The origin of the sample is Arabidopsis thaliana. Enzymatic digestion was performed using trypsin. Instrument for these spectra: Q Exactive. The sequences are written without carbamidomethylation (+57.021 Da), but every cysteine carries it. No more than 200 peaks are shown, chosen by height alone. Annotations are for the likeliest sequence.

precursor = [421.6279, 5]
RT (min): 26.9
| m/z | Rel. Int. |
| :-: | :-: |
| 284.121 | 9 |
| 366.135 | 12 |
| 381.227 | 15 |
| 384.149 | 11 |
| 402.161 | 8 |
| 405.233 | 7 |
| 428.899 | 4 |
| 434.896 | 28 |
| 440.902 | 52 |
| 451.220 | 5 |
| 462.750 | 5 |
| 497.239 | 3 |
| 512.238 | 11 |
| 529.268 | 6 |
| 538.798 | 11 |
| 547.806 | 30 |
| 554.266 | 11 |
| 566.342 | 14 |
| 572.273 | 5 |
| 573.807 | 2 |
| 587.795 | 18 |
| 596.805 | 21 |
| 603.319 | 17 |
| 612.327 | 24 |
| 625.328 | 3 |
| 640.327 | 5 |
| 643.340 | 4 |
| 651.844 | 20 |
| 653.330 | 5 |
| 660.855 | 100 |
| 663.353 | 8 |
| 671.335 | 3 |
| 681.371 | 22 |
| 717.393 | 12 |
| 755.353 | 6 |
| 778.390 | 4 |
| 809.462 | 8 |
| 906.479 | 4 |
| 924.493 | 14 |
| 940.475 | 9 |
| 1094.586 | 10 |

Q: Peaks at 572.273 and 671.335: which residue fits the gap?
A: The two peaks differ by 99.062; this matches valine (V), residue mass 99.068.

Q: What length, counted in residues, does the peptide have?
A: Peptide length = 20 residues.

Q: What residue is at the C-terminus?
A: Lysine, i.e. K.

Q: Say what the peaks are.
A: y3 381.227; b4-H2O 384.149; b4 402.161; y7(2+) 405.233; y12(3+) 440.902; y8(2+) 462.750; b5-H2O 497.239; internal PEGID 512.238; y10-H2O(2+) 538.798; y10(2+) 547.806; b6-H2O 554.266; y5 566.342; b6 572.273; y11-H2O(2+) 603.319; y11(2+) 612.327; internal PEGIDK 640.327; a7 643.340; y12-H2O(2+) 651.844; b19(3+) 653.330; y12(2+) 660.855; b7 671.335; y6 681.371; y13(2+) 717.393; y7 809.462; y8-H2O 906.479; y8 924.493; y10 1094.586

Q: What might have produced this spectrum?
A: EGQSIGVIPEGIDKN(+0.98)GKPHK [0.99]